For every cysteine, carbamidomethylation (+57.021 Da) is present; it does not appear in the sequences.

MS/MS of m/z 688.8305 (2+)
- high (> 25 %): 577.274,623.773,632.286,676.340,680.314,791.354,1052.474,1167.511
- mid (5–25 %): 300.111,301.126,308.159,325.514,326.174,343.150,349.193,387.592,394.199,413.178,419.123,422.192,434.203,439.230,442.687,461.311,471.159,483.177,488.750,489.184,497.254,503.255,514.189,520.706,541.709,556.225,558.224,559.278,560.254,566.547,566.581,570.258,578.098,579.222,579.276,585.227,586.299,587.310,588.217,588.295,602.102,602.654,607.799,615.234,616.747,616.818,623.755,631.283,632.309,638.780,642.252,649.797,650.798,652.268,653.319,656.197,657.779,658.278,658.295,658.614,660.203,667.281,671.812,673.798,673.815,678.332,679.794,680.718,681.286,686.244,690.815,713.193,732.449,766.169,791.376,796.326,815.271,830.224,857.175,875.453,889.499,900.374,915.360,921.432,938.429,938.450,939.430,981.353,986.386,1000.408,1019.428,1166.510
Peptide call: LPNNFDVEAAMR, probability 0.99
Calculated mass: 1375.6554 Da
Precursor mass error: -6.5 ppm
Share of listed intensity explained: 29%
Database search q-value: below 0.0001
Measured neutral mass: 1375.646 Da
Fragment annotation:
308.16: b3-NH3
439.23: b4
560.25: y5-NH3
577.27: y5
586.30: b5
623.77: y11-NH3²⁺
632.29: y11²⁺
676.34: y6
680.31: p-NH3²⁺
791.38: y7
921.43: y8-NH3
938.45: y8
1052.47: y9
1166.51: y10

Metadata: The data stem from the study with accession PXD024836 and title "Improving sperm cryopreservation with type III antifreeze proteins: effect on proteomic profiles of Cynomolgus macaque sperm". Experimental condition: organism: Macaca fascicularis; material: sperm. The proteins were cleaved with trypsin. Acquisition was done on timsTOF Pro.